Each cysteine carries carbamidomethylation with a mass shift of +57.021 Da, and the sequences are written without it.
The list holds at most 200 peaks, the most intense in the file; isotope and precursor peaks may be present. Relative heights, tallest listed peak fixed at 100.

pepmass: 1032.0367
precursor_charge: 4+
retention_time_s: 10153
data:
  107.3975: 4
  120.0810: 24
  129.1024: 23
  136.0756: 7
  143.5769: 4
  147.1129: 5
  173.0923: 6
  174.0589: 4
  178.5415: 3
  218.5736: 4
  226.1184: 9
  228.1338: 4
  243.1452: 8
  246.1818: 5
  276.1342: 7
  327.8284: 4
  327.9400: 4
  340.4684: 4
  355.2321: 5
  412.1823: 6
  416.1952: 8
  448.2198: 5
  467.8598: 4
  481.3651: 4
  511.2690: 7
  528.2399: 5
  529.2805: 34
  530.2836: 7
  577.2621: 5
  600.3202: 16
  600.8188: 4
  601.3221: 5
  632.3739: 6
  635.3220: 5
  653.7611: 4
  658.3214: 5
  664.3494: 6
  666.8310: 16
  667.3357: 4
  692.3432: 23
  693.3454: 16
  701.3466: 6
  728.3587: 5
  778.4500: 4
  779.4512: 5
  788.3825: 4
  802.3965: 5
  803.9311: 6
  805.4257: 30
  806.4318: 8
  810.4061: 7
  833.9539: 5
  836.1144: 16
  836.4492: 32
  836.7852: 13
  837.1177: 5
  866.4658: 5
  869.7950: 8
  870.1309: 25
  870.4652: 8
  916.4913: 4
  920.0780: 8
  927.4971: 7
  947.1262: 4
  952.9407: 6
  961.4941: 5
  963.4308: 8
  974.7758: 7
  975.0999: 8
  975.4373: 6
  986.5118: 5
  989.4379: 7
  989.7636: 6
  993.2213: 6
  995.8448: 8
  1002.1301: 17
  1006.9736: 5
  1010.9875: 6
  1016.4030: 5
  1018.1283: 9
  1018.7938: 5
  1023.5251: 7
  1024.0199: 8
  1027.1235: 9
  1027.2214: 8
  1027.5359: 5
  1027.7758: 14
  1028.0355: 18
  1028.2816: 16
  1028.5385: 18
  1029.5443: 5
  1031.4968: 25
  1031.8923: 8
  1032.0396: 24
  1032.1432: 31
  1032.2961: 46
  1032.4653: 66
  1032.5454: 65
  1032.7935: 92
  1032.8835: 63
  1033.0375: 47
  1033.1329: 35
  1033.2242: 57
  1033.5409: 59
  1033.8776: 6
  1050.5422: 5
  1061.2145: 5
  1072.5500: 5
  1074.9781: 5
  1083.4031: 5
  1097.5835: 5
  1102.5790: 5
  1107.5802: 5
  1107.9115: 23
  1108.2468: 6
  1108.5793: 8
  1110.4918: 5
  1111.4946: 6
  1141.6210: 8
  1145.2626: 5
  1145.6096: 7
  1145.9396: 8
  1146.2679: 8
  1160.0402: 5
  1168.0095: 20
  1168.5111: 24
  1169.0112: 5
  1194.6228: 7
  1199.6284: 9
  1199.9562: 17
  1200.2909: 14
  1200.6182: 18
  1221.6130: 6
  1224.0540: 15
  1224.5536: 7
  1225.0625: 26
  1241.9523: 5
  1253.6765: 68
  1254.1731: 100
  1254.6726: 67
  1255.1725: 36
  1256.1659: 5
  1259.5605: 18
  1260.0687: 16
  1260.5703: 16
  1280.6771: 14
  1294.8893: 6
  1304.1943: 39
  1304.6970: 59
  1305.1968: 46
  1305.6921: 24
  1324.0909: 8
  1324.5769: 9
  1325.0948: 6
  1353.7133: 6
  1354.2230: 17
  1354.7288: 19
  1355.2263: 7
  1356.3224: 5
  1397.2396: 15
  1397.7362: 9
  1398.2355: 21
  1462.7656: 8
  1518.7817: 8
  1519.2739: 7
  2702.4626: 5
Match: [+42.0106]-MNKLYIGNLNESVTPADLEKVFAEHKISYSGQFLVK - strong, 90%
Elemental formula: C188H294N46O56S
Theoretical neutral mass: 4124.1293 Da
Matched intensity: 53%
Cleavages seen: 15 of 35
Protein: Insulin-like growth factor 2 mRNA-binding protein 1 (IGF2BP1, Q9NZI8)
Neutral mass: 4124.118 Da
Order taken from the database: N2-K3, G7-N8, L9-E11, P15-F22, A23-K26, I27-Y29, S30-L34
Ion assignments:
120.0810  imm(F)
129.1024  y_1-H2O
136.0756  imm(Y)
147.1129  y_1
174.0589  b_1
246.1818  y_2
416.1952  b_3
448.2198  int(YIGN)
511.2690  b_4-H2O
529.2805  b_4
530.2836  b_4 M+1
658.3214  b_11-NH3(2+)
664.3494  a_5
666.8310  b_11(2+)
667.3357  b_11(2+) M+1
692.3432  b_5
693.3454  b_5 M+1
701.3466  b_12-H2O(2+)
778.4500  y_7
803.9311  y_14(2+)
805.4257  b_6
806.4318  b_6 M+1
810.4061  b_14(2+)
836.1144  y_22(3+)
836.4492  y_22(3+) M+1
836.7852  y_22(3+) M+2
837.1177  y_22(3+) M+3
869.7950  y_23(3+)
1027.5359  precursor-H2O(4+)
1027.7758  precursor-NH3(4+)
1028.0355  precursor-NH3(4+) M+1
1028.2816  precursor-NH3(4+) M+2
1028.5385  precursor-NH3(4+) M+3
1032.0396  precursor(4+)
1032.2961  precursor(4+) M+1
1032.5454  precursor(4+) M+2
1032.7935  precursor(4+) M+3
1050.5422  y_28(3+)
1072.5500  b_9-NH3
1107.5802  y_30(3+)
1141.6210  y_10
1145.2626  y_31(3+)
1199.6284  y_32(3+)
1199.9562  y_32(3+) M+1
1200.2909  y_32(3+) M+2
1200.6182  y_32(3+) M+3
1253.6765  y_22(2+)
1254.1731  y_22(2+) M+1
1254.6726  y_22(2+) M+2
1255.1725  y_22(2+) M+3
1304.1943  y_23(2+)
1304.6970  y_23(2+) M+1
1305.1968  y_23(2+) M+2
1305.6921  y_23(2+) M+3
1353.7133  y_24(2+)
1354.2230  y_24(2+) M+1
1354.7288  y_24(2+) M+2
1355.2263  y_24(2+) M+3
1397.2396  y_25(2+)
1397.7362  y_25(2+) M+1
1398.2355  y_25(2+) M+2
1518.7817  b_13

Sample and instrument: The sample material stems from Homo sapiens. Recorded for this sample: strain: K562; material: cytoplasmic fraction; extract: total protein; method: nanoLC-MS/MS Q Exactive Plus, data-dependent; fraction: unfractionated. Proteins were digested with trypsin. Peptide fragmentation: HCD.